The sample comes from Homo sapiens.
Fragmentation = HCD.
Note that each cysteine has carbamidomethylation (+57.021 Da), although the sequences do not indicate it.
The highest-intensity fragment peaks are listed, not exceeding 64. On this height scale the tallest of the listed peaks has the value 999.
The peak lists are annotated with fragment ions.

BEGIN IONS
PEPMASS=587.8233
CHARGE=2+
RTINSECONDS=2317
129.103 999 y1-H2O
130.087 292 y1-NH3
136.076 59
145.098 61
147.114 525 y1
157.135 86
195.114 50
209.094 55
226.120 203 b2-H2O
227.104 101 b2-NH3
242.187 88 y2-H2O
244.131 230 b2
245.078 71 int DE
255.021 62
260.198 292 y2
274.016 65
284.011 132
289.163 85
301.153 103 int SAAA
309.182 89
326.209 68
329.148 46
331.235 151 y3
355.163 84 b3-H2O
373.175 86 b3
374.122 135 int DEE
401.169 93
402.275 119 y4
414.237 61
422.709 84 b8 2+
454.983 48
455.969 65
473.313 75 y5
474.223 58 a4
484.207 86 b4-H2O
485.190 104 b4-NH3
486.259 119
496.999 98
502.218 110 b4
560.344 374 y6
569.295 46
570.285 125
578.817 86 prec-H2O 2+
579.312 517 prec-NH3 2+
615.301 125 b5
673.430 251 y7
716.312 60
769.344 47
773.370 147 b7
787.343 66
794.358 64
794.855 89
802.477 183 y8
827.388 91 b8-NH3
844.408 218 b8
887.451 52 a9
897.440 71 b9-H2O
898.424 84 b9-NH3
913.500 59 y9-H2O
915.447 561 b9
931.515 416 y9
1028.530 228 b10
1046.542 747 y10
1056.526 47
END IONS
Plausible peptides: {"KDEEISAAAIK": 0.99}
Modifications: none
Chemical formula: C50H87N13O19
Monoisotopic mass: 1173.6241 Da
Share of listed intensity explained: 81%